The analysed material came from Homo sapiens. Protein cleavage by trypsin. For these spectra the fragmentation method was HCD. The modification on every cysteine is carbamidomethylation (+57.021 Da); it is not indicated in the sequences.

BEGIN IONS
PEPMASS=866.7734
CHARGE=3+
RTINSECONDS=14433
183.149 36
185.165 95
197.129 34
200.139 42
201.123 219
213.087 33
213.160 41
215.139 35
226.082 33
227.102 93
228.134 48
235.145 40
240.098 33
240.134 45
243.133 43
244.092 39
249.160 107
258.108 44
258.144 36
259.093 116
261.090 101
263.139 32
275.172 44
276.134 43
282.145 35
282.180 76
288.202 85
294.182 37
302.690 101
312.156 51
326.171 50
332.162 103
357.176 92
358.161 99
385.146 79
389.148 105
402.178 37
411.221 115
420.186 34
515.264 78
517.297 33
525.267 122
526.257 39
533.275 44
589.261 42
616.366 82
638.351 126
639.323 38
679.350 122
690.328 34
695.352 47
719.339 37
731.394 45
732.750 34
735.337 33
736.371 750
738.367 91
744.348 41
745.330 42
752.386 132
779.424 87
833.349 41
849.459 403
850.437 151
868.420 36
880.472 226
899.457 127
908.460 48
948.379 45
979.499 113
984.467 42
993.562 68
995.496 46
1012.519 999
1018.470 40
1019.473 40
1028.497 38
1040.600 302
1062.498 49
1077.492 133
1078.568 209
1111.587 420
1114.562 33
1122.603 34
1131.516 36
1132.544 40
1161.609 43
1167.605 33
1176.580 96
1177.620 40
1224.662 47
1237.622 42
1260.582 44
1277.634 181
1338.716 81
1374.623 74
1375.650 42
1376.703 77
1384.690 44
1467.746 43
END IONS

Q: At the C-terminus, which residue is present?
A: Arginine, i.e. R.

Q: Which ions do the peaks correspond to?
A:
288.202,y2 +LR
679.350,y5 +NNY
736.371,y6 +G
849.459,y7 +L
1012.519,y8 +Y
1111.587,y9 +V
1224.662,y10 +L
1338.716,y11 +N
1467.746,y12 +E
201.123,b2 +SI
332.162,b3 +M
589.261,b5 +EQ
1018.470,b9
1260.582,b11 +LE
1374.623,b12 +N
719.339,y6-NH3
995.496,y8-NH3
833.349,b7-NH3
282.180,internal PAL
357.176,internal LEN
389.148,internal MEQ
411.221,internal PALE
525.267,internal PALEN
638.351,internal PALENL
1019.473,b9+i

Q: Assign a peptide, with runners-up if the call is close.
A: SIMEQFNPALENLVYLGNNYLR
ID confidence: 99%
Runners-up: n/a

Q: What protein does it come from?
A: BAR/IMD domain-containing adapter protein 2-like 2 (BAIAP2L2, Q6UXY1), residues 18 to 39.

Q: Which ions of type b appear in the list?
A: b2, b3, b5, b9, b11 and b12.

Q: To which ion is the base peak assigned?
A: What appears at m/z 1012.519 is y8, namely the last 8 residues (YLGNNYLR), charge 1+.